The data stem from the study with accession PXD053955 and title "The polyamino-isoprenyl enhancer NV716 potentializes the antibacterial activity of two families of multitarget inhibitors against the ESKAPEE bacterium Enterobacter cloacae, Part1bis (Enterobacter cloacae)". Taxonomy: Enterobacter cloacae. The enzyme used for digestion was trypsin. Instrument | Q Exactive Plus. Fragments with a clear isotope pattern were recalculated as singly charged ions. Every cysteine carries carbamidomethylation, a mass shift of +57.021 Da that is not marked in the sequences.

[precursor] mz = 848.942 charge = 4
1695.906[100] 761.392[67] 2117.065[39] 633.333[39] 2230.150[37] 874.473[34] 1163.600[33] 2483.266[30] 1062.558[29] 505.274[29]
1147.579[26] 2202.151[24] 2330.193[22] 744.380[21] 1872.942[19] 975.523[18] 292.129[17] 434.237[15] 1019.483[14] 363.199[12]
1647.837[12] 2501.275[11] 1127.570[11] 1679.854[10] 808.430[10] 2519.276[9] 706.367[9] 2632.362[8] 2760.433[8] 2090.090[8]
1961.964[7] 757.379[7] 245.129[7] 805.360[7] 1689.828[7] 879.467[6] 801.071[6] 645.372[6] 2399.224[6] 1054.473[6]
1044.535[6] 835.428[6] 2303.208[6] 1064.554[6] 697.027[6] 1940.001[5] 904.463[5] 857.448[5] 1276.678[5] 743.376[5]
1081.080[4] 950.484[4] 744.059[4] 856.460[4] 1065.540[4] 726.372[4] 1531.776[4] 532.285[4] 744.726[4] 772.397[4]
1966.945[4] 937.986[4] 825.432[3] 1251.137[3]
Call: YQVLDREDKPTSSKPGAPFITSTLQQAASTR (99%)
Modifications: none
Elemental formula: C147H238N42O50
Theoretical neutral mass: 3391.7372 Da
Explained intensity: 62%
Bond coverage: 16 of 30
Protein's organism: Enterobacter cloacae
Order not shown by the fragments: Y1-Q2, V3-E7, P10-K14, P15-A17, P18-F19, S29-R31
Fragment ions: 245.129 [internal-PF], 292.129 [b(2)], 363.199 [y(3)], 434.237 [y(4)], 505.274 [y(5)], 633.333 [y(6)], 706.367 [b(19)^3+], 743.376 [y(7)-H2O], 744.059 [b(20)^3+], 761.392 [y(7)], 856.460 [y(8)-H2O], 857.448 [y(8)-NH3], 874.473 [y(8)], 904.463 [b(7)], 975.523 [y(9)], 1019.483 [b(8)], 1044.535 [y(10)-H2O], 1062.558 [y(10)], 1147.579 [b(9)], 1163.600 [y(11)], 1251.137 [b(23)-H2O^2+], 1276.678 [y(12)], 1647.837 [b(14)], 1872.942 [b(17)], 2117.065 [b(19)], 2202.151 [a(20)], 2230.150 [b(20)], 2501.275 [b(23)-H2O], 2519.276 [b(23)], 2632.362 [b(24)], 2760.433 [b(25)]